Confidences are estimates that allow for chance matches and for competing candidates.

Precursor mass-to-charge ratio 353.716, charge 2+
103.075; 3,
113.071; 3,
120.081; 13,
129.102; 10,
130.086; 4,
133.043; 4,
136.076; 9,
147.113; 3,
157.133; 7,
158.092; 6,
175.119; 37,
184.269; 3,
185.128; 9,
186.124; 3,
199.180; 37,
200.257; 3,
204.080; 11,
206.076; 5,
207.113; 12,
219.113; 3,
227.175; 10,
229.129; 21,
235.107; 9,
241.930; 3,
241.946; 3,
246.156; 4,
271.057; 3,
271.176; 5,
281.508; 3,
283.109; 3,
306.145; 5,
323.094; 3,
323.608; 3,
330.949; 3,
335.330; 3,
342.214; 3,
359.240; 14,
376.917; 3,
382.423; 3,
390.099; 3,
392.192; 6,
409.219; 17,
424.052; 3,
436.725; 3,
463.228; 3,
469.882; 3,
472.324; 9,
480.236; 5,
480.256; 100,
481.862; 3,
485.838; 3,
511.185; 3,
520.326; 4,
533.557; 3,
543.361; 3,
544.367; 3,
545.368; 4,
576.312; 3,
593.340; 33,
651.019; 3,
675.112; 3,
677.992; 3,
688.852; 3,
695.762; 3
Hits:
#1 KGGGIFK 0.60
#2 anything else 0.40
Observed mass: 705.417 Da
Fragment matches: 120.081 is immonium F; 129.102 is y1-H2O; 130.086 is y1-NH3; 147.113 is y1; 186.124 is b2

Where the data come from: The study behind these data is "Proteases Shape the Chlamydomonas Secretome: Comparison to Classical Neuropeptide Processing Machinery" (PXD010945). Sample origin: Chlamydomonas reinhardtii. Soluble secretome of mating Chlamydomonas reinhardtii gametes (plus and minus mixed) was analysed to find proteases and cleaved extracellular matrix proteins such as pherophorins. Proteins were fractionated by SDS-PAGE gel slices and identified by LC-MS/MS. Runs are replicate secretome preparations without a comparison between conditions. The sample: material: soluble secretome of mating gametes; extract: SDS-PAGE gel slice, tryptic digest. Cleavage enzyme: trypsin. Mass spectrometer used: Orbitrap Fusion.